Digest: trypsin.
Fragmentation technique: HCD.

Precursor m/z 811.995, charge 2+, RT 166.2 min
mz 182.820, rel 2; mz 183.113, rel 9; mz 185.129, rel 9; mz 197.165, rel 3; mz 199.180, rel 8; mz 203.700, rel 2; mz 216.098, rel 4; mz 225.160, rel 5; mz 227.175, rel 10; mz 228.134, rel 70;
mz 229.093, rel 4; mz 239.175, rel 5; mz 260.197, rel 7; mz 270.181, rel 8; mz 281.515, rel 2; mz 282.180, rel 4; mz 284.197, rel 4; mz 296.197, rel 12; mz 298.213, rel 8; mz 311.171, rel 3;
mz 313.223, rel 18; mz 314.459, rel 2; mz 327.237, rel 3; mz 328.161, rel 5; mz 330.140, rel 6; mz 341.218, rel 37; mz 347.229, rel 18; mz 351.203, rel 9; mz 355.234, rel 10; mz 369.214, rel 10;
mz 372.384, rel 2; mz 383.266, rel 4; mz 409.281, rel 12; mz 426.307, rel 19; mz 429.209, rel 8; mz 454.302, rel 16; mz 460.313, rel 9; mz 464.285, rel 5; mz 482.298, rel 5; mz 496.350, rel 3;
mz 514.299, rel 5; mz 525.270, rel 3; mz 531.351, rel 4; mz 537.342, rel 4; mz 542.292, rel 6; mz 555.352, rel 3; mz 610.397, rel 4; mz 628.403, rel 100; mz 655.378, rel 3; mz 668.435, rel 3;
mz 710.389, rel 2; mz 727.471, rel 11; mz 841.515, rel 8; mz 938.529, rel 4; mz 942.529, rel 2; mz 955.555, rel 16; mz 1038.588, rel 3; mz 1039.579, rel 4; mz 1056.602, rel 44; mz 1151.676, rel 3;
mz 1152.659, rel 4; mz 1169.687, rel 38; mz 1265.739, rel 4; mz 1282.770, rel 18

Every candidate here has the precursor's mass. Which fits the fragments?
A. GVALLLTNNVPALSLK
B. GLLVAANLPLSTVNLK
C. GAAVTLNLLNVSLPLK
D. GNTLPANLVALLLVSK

Candidate A: GVALLLTNNVPALSLK.

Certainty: very strong
Interpreted peaks: 260.197 -> y2+, 347.229 -> y3+, 460.313 -> y4+, 531.351 -> y5+, 628.403 -> y6+, 727.471 -> y7+, 841.515 -> y8+, 955.555 -> y9+, 1056.602 -> y10+, 1169.687 -> y11+, 1282.770 -> y12+, 228.134 -> b3+, 341.218 -> b4+, 454.302 -> b5+, 668.435 -> b7+, 610.397 -> y6-H2O+, 938.529 -> y9-NH3+, 1038.588 -> y10-H2O+, 1039.579 -> y10-NH3+, 1151.676 -> y11-H2O+, 1152.659 -> y11-NH3+, 1265.739 -> y12-NH3+, 313.223 -> a4+, 426.307 -> a5+, 185.129 -> int AL, 199.180 -> int LL-CO, 216.098 -> int TN, 227.175 -> int LL, 229.093 -> int NN, 282.180 -> int PAL, 284.197 -> int VAL, 298.213 -> int ALL, 311.171 -> int NVP, 328.161 -> int NNV, 330.140 -> int TNN, 369.214 -> int PALS, 429.209 -> int TNNV, 482.298 -> int PALSL